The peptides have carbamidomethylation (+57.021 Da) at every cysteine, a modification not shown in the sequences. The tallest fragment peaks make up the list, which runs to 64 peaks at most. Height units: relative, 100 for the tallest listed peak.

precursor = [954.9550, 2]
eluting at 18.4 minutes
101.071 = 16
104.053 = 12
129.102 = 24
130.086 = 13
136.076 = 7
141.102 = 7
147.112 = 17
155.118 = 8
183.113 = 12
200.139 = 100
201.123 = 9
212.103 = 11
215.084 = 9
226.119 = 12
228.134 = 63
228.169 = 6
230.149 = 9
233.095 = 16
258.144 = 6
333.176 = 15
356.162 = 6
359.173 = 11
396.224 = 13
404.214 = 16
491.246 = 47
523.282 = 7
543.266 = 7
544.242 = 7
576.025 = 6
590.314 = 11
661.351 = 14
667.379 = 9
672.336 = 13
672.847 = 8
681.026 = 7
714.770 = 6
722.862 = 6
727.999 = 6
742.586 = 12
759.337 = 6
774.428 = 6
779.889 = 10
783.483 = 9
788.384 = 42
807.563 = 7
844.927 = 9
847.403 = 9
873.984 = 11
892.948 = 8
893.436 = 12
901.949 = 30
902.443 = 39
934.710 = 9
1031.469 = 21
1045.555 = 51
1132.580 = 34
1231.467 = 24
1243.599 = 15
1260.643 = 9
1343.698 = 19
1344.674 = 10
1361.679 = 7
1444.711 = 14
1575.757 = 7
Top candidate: (+42.01)-NIMM(+15.99)TQSPSSLAVSAGEK (low, 55%); alternatively (+42.01)-NIM(+15.99)MTQSPSSLAVSAGEK (low, 45%)
Neutral mass: 1907.895 Da
Peak identities (top candidate):
m/z 147.112: y1
m/z 333.176: y3
m/z 404.214: y4
m/z 491.246: y5
m/z 590.314: y6
m/z 661.351: y7
m/z 774.428: y8
m/z 1045.555: y11
m/z 523.282: y11++
m/z 1132.580: y12
m/z 1260.643: y13
m/z 1361.679: y14
m/z 129.102: y1-H2O
m/z 130.086: y1-NH3
m/z 258.144: y2-H2O
m/z 1344.674: y14-NH3
m/z 672.336: y14-H2O++
m/z 1575.757: y16-CH4SO
m/z 101.071: Imm-Q
m/z 104.053: Imm-M

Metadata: For digestion, trypsin was used. Data were collected with HCD fragmentation on Q Exactive HF.